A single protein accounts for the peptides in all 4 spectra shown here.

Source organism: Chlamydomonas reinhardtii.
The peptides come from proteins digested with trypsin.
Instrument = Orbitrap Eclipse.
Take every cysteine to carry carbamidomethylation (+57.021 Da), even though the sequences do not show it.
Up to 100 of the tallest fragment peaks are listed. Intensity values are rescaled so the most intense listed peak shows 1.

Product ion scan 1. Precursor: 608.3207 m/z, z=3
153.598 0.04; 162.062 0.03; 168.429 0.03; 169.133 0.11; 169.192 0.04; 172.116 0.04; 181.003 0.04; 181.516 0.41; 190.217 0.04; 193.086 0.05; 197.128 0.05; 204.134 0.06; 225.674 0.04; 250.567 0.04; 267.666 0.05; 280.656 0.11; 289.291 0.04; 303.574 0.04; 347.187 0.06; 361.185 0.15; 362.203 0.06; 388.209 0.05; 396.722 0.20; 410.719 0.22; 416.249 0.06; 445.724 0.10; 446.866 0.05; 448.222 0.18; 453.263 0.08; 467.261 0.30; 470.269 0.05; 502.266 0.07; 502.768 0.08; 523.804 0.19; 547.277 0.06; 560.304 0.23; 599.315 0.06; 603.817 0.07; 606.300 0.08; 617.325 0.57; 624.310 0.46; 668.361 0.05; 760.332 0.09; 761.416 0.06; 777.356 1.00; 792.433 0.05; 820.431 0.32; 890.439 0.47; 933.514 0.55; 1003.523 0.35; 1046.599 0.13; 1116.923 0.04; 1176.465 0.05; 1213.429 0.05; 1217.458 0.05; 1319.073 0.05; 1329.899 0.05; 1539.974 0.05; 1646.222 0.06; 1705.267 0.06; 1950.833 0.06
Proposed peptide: GITHSQPVLICGPTGTGK (firm)
Marked peaks: [(204.13, "y2 +GK"), (362.20, "y4 +GT"), (560.30, "y6 +PT"), (280.66, "y6^2"), (617.33, "y7 +G"), (777.36, "y8 +C"), (890.44, "y9 +I"), (445.72, "y9^2"), (1003.52, "y10 +L"), (502.27, "y10^2"), (624.31, "b6"), (361.19, "b7^2 +P"), (820.43, "b8 +V"), (410.72, "b8^2"), (933.51, "b9 +L"), (467.26, "b9^2"), (1046.60, "b10 +I"), (523.80, "b10^2"), (603.82, "b11^2 +C"), (599.32, "y7-H2O"), (760.33, "y8-NH3"), (606.30, "b6-H2O"), (792.43, "a8"), (169.13, "int(PV-CO)"), (197.13, "int(PV)"), (502.77, "y10^2 M+1")]

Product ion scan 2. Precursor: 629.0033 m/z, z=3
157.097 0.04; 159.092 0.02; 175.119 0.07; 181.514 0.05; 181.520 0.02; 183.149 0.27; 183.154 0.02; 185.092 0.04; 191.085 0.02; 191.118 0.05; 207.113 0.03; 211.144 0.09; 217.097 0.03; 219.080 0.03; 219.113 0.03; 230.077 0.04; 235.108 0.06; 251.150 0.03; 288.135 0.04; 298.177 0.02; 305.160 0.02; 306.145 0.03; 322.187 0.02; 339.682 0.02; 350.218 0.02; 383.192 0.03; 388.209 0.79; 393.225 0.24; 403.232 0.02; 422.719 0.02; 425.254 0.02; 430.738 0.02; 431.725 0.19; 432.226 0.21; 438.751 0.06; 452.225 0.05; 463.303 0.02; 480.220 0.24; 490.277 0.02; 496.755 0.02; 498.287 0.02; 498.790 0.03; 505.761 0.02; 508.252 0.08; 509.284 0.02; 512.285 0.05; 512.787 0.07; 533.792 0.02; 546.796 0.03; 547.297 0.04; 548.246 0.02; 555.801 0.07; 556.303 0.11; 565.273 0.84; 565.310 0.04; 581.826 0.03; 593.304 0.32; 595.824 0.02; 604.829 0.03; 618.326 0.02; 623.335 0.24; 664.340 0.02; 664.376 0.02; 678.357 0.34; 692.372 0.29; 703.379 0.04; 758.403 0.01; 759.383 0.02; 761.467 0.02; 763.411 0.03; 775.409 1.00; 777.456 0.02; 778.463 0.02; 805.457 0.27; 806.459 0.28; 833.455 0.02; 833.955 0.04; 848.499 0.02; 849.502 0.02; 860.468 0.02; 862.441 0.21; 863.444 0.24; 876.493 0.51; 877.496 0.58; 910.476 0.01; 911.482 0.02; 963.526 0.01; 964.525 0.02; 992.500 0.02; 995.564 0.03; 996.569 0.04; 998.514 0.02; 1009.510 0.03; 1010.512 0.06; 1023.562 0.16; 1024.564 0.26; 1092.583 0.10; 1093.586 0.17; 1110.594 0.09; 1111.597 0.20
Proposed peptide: DNLHIVLAFSPIGDAFR (firm)
Marked peaks: [(175.12, "y1 +R"), (322.19, "y2 +F"), (393.23, "y3 +A"), (508.25, "y4 +D"), (565.27, "y5 +G"), (678.36, "y6 +I"), (339.68, "y6^2"), (775.41, "y7 +P"), (388.21, "y7^2"), (862.44, "y8 +S"), (431.73, "y8^2"), (1009.51, "y9 +F"), (230.08, "b2 +DN"), (480.22, "b4 +LH"), (593.30, "b5 +I"), (692.37, "b6 +V"), (805.46, "b7 +L"), (403.23, "b7^2"), (876.49, "b8 +A"), (438.75, "b8^2"), (1023.56, "b9 +F"), (512.29, "b9^2"), (1110.59, "b10 +S"), (555.80, "b10^2"), (305.16, "y2-NH3"), (548.25, "y5-NH3"), (422.72, "y8-H2O^2"), (763.41, "y14-NH3^2"), (1092.58, "b10-H2O"), (546.80, "b10-H2O^2"), (452.23, "a4"), (565.31, "a5"), (664.38, "a6"), (777.46, "a7"), (848.50, "a8"), (995.56, "a9"), (157.10, "int(SP-CO)"), (183.15, "int(PI-CO)"), (185.09, "int(SP)"), (191.12, "int(AF-CO)"), (207.11, "int(FS-CO)"), (211.14, "int(PI)"), (217.10, "int(FS-H2O)"), (219.11, "int(AF)"), (235.11, "int(FS)"), (251.15, "int(LH)"), (288.14, "int(AFS-H2O)"), (298.18, "int(SPI)"), (306.15, "int(AFS)"), (350.22, "int(HIV)"), (383.19, "int(PIGD)"), (463.30, "int(LHIV)"), (432.23, "y8^2 M+1"), (512.79, "b9^2 M+1"), (806.46, "b7 M+1")]

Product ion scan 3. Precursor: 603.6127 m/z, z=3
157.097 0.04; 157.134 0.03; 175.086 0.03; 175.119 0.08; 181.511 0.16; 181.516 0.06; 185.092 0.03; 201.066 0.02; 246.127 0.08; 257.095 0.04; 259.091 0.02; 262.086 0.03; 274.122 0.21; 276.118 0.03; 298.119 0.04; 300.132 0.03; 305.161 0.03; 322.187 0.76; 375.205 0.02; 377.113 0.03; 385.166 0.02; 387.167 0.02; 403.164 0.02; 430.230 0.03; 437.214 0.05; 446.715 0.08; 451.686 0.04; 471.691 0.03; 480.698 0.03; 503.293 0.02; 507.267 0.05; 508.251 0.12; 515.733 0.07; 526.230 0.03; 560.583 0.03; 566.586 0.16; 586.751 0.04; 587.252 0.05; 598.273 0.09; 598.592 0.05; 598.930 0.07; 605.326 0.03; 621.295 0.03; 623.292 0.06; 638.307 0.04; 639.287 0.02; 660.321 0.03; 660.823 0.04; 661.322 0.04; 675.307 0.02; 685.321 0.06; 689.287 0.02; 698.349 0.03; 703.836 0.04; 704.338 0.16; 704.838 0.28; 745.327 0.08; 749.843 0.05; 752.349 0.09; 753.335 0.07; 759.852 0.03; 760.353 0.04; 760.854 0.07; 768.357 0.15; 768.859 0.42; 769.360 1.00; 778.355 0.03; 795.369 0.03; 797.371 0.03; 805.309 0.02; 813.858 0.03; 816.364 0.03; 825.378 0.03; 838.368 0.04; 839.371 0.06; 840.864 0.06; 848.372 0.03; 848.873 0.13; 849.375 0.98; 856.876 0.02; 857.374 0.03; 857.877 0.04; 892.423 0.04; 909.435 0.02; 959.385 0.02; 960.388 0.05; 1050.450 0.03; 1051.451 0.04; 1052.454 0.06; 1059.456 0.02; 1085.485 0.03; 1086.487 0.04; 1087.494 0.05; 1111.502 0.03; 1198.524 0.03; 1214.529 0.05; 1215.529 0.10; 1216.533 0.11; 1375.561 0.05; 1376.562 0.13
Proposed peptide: ICESIRPDNTDADFR (firm)
Marked peaks: [(175.12, "y1 +R"), (322.19, "y2 +F"), (437.21, "y3 +D"), (508.25, "y4 +A"), (838.37, "y7 +NTD"), (1050.45, "y9 +PD"), (660.32, "y11^2 +IR"), (703.84, "y12^2 +S"), (768.36, "y13^2 +E"), (848.37, "y14^2 +C"), (274.12, "b2 +IC"), (403.16, "b3 +E"), (305.16, "y2-NH3"), (759.85, "y13-NH3^2"), (839.37, "y14-H2O^2"), (246.13, "a2"), (377.11, "int(CES)"), (660.82, "y11^2 M+1"), (661.32, "y11^2 M+2"), (760.35, "y13-NH3^2 M+1"), (760.85, "y13-NH3^2 M+2"), (1051.45, "y9 M+1")]

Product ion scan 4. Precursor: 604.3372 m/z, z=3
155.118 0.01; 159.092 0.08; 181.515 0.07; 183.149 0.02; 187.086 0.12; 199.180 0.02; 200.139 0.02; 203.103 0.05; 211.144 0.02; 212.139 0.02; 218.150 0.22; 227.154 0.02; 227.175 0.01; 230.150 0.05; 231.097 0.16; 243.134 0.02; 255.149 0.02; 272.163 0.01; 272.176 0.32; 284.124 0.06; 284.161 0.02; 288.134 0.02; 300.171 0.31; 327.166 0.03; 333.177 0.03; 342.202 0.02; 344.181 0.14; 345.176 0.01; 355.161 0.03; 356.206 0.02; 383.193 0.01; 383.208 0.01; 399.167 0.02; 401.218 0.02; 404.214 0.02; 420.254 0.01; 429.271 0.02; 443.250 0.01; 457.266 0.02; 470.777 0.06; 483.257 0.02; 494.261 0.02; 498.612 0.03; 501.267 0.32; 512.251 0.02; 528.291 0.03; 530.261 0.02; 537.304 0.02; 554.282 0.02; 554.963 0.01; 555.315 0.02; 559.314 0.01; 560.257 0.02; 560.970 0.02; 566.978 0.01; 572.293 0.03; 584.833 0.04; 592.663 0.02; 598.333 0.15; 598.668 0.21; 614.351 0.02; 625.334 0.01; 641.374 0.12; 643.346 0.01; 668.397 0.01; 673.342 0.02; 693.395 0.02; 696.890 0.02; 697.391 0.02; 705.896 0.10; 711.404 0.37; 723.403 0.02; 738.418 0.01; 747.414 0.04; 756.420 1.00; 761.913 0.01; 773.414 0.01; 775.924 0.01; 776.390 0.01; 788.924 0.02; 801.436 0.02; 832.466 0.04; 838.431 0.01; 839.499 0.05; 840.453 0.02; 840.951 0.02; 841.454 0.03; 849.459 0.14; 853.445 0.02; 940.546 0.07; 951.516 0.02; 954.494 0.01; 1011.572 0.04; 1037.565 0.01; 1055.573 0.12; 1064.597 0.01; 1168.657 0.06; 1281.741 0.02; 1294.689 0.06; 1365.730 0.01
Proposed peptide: LWTELIDTKPIPADAK (firm)
Marked peaks: [(218.15, "y2 +AK"), (333.18, "y3 +D"), (404.21, "y4 +A"), (501.27, "y5 +P"), (614.35, "y6 +I"), (711.40, "y7 +P"), (356.21, "y7^2"), (839.50, "y8 +K"), (420.25, "y8^2"), (940.55, "y9 +T"), (470.78, "y9^2"), (1055.57, "y10 +D"), (528.29, "y10^2"), (1168.66, "y11 +I"), (584.83, "y11^2"), (1281.74, "y12 +L"), (641.37, "y12^2"), (705.90, "y13^2 +E"), (849.46, "y15^2 +WT"), (300.17, "b2 +LW"), (401.22, "b3 +T"), (530.26, "b4 +E"), (643.35, "b5 +L"), (200.14, "y2-H2O"), (483.26, "y5-H2O"), (693.40, "y7-H2O"), (1037.57, "y10-H2O"), (696.89, "y13-H2O^2"), (747.41, "y14-H2O^2"), (840.45, "y15-H2O^2"), (840.95, "y15-NH3^2"), (383.21, "b3-H2O"), (512.25, "b4-H2O"), (625.33, "b5-H2O"), (738.42, "b6-H2O"), (853.45, "b7-H2O"), (954.49, "b8-H2O"), (788.92, "b14-NH3^2"), (272.18, "a2"), (598.33, "p-H2O^3"), (183.15, "int(PI-CO)"), (199.18, "int(LI-CO)"), (203.10, "int(TE-CO)"), (211.14, "int(PI)"), (212.14, "int(TK-H2O)"), (227.18, "int(LI)"), (230.15, "int(TK)"), (231.10, "int(TE)"), (243.13, "int(EL)"), (284.12, "int(PAD)"), (288.13, "int(WT)"), (327.17, "int(DTK-H2O)"), (342.20, "int(LID)"), (344.18, "int(TEL)"), (345.18, "int(DTK)"), (355.16, "int(PADA)"), (443.25, "int(LIDT)"), (457.27, "int(TELI)"), (494.26, "int(PIPAD)"), (159.09, "imm W"), (598.67, "p-H2O^3 M+1"), (697.39, "y13-H2O^2 M+1"), (841.45, "y15-NH3^2 M+1")]

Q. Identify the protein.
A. AAA+ ATPase domain-containing protein (CHLRE_02g107050v5, A0A2K3E2P7).